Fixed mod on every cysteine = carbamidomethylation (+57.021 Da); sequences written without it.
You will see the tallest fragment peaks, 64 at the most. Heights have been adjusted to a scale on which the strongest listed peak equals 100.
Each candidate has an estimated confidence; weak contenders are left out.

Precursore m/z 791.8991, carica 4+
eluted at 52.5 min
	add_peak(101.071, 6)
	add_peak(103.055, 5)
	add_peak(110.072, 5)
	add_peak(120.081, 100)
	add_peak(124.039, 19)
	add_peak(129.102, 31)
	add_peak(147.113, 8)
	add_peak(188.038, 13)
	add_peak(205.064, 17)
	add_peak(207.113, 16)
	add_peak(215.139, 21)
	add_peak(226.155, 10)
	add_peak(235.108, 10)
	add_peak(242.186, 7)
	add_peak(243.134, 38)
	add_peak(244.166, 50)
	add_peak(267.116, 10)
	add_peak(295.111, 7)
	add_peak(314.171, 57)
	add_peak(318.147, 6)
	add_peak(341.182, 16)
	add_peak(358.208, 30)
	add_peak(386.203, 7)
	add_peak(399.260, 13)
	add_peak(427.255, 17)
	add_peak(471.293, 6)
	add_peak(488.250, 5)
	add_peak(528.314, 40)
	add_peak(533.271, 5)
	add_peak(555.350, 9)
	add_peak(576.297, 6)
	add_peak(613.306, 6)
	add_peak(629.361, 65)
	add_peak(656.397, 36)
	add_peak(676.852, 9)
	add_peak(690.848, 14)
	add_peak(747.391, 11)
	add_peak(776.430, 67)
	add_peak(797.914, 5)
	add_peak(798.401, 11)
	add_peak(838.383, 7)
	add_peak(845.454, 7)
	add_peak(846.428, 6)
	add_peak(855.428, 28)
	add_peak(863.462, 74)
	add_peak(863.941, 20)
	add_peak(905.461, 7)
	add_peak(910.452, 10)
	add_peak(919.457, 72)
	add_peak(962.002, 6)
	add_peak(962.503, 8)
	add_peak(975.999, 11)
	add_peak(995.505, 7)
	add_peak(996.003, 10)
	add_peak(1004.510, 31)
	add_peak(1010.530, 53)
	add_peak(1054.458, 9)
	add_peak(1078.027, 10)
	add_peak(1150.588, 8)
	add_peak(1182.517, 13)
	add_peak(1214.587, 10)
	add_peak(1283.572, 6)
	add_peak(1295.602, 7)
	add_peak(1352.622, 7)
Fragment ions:
y1 +K	147.113
y2 +P	244.166
y3 +N	358.208
y4 +L	471.293
y5 +G	528.314
y6 +T	629.361
y7 +F	776.430
y8 +S	863.462
y9 +F	1010.530
y11 +GM(+15.99)	1214.587
b2 +LE	243.134
b3 +A	314.171
b4 +L	427.255
b5 +K	555.350
b6 +T	656.397
b12^2	690.848
b13^2 +I	747.391
b14^2 +T	797.914
b15^2 +D	855.428
b16^2 +Q	919.457
b16^3	613.306
b17^2 +I	975.999
b18^2 +G	1004.510
b19^2 +M(+15.99)	1078.027
y1-H2O	129.102
y2-H2O	226.155
y3-NH3	341.182
y8-H2O	845.454
y8-NH3	846.428
y11-CH4SO	1150.588
b16-H2O^2	910.452
b18-H2O^2	995.505
b18-NH3^2	996.003
a2	215.139
a4	399.260
int GM(+15.99)	205.064
int FS-CO	207.113
int FS	235.108
int LK	242.186
int M(+15.99)F-CO	267.116
int M(+15.99)F	295.111
int IGM(+15.99)	318.147
int TGLN	386.203
imm. Q	101.071
imm. H	110.072
imm. F	120.081
Leading candidate: LEALKTPGTW(+31.99)NHITDQIGM(+15.99)FSFTGLNPK (moderate)
Observed mass: 3163.567 Da

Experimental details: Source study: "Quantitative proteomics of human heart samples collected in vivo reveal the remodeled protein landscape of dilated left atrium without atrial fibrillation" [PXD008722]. Taxon: Homo sapiens. The sample: material: right atrium biopsy; clinical group: mitral valve regurgitation; fraction: 6. The digestion used trypsin. The instrument in this experiment was Q Exactive; ions were fragmented by HCD.